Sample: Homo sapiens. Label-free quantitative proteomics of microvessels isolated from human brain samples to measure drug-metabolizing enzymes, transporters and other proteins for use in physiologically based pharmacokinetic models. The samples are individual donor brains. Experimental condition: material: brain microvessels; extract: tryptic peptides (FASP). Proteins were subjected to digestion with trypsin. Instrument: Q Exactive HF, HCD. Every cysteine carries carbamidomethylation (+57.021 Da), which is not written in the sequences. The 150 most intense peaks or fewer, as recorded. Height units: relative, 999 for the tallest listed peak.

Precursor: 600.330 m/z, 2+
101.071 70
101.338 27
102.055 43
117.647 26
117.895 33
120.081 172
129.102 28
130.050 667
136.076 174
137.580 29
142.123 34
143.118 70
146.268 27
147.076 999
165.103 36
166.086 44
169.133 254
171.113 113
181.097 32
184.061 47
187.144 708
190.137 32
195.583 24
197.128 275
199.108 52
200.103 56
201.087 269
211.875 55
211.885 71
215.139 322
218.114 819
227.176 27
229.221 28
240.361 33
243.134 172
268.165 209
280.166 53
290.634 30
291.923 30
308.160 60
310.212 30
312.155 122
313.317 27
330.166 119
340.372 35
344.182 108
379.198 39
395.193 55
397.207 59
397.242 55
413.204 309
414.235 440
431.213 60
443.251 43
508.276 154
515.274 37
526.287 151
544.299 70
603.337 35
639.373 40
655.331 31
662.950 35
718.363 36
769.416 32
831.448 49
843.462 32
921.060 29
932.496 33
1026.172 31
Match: TIESILEPVAQ
Confidence: 0.99
Mods: none | Theoretical neutral mass: 1198.6445 Da | Share of listed intensity explained: 74% | Cleavages seen: 7 of 10 | Protein: Vinculin (VCL, P18206) | Precursor neutral mass: 1198.645 Da | Cleavage: one end was not made by the enzyme
Explained peaks: y1 = 147.076 | y2 = 218.114 | a2 = 187.144 | y1-NH3 = 130.050 | y4 = 414.235 | b2 = 215.139 | b4-H2O = 413.204 | b2-H2O = 197.128 | y2-NH3 = 201.087 | internal PVA = 268.165 | internal IE = 243.134 | b5-H2O = 526.287 | internal IES-H2O = 312.155 | internal IES = 330.166 | internal VA = 171.113 | b3 = 344.182 | b5 = 544.299 | Imm-Q = 101.071 | internal VA-CO = 143.118 | b4 = 431.213 | y4-NH3 = 397.207 | y2-H2O = 200.103 | Imm-E = 102.055 | internal IESI = 443.251 | b6-H2O = 639.373 | internal IL = 227.176